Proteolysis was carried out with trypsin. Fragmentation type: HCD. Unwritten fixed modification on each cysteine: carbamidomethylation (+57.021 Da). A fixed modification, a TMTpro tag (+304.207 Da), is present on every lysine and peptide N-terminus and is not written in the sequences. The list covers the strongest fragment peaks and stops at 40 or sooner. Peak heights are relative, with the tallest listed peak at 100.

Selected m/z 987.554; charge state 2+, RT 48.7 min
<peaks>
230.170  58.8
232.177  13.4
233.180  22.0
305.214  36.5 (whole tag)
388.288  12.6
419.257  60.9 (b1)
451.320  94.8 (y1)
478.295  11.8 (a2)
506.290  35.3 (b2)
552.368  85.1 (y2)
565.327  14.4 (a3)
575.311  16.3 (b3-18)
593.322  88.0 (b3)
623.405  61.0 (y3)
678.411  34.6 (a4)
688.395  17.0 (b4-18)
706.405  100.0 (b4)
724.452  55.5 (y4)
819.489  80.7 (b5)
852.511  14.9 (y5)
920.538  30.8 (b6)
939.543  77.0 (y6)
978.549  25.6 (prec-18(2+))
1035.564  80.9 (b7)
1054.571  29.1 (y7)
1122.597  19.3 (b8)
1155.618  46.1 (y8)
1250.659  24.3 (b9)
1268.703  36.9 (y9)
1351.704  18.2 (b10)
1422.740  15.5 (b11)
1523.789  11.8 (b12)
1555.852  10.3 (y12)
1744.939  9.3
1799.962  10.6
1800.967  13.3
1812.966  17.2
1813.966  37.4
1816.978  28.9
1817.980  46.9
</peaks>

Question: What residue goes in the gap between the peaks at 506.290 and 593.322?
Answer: The two peaks differ by 87.032; this matches serine (S), residue mass 87.032.

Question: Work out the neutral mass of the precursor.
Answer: Applying (m/z − 1.00728) × 2 yields 1973.093 Da.

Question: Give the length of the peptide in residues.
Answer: It contains 13 residues.

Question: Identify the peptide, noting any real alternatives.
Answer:
#1 NSSILTDSQTATK - 0.99

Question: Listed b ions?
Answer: b1, b2, b3, b4, b5, b6, b7, b8, b9, b10, b11 and b12.

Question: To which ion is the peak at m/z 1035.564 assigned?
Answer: For m/z 1035.564, the assignment is b7: the first 7 residues (NSSILTD), charge 1+.

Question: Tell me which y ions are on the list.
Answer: y1, y2, y3, y4, y5, y6, y7, y8, y9 and y12.

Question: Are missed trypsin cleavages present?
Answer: There are none.